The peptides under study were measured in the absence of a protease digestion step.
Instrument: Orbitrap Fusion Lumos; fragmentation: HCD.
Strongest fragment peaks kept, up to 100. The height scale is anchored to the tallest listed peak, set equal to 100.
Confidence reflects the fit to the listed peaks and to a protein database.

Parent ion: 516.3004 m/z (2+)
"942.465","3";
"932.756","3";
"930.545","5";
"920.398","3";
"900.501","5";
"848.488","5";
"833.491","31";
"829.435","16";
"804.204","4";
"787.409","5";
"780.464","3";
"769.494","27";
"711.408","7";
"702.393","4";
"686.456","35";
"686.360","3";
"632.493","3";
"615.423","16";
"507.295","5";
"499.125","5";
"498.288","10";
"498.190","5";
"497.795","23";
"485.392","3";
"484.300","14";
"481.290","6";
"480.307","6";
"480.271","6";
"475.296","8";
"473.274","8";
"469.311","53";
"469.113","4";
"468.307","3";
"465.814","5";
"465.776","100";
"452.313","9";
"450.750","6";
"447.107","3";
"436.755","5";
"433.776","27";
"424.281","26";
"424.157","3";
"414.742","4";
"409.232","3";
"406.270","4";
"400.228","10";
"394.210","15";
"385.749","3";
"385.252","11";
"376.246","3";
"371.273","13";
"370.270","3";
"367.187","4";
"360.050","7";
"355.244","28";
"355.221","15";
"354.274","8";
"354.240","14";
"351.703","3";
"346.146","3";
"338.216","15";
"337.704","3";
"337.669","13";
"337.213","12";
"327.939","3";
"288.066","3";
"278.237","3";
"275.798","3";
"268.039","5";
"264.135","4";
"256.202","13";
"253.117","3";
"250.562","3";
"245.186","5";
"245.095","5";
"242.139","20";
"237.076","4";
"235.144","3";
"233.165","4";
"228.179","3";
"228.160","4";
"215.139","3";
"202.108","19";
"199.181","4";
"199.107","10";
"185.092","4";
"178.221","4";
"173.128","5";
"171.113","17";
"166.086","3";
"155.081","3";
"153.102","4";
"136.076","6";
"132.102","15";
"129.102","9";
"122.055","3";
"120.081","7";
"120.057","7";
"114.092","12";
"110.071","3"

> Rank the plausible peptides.
* TPM(ox)ATRLLL (prob. 99%)

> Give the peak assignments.
y(1) (132.102); y(2) (245.186); y(5) (615.423); y(6) (686.456); y(7) (833.491); y(8) (930.545); y(8)++ (465.776); b(2) (199.107); b(3) (346.146); b(6)++ (337.669); b(7) (787.409); b(7)++ (394.210); b(8) (900.501); b(8)++ (450.750); y(1)-H2O (114.092); y(7)-CH4SO (769.494); y(8)-CH4SO++ (433.776); a(2) (171.113); precursor-CH4SO++ (484.300); precursor-H2O++ (507.295)

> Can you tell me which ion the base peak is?
The identity of the m/z 465.776 peak is y(8)++: the last 8 residues (PMATRLLL), charge 2+.

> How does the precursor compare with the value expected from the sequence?
The calculated m/z comes out at 516.2995, for an error of +1.7 ppm.